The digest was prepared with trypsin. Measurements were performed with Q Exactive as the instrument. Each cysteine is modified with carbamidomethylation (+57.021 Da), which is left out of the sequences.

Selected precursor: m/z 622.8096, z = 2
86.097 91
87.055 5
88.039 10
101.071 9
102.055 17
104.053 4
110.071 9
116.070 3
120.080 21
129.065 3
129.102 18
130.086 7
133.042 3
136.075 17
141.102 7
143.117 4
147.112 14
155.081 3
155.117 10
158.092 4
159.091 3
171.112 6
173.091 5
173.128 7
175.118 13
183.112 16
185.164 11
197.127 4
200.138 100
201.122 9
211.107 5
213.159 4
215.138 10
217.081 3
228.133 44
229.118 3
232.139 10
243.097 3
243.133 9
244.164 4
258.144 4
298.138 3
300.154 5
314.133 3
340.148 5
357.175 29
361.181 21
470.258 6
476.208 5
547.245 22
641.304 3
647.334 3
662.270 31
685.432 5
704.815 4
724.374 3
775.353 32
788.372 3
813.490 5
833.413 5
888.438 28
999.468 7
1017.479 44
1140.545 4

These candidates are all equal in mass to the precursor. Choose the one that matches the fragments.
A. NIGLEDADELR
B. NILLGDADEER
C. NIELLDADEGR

C, namely NIELLDADEGR.

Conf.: high
Peaks accounted for: {"immonium L/I": 86.097, "a1": 87.055, "immonium D": 88.039, "immonium E": 102.055, "y1-NH3": 158.092, "y1": 175.118, "a2": 200.138, "internal LD-CO": 201.122, "b2-NH3": 211.107, "internal IE-CO": 215.138, "b2": 228.133, "internal LD": 229.118, "y2": 232.139, "internal IE": 243.133, "internal LDA": 300.154, "b3-NH3": 340.148, "b3": 357.175, "y3": 361.181, "b4": 470.258, "y4": 476.208, "y5": 547.245, "y6": 662.270, "y7": 775.353, "y8": 888.438, "y9-H2O": 999.468, "y9": 1017.479}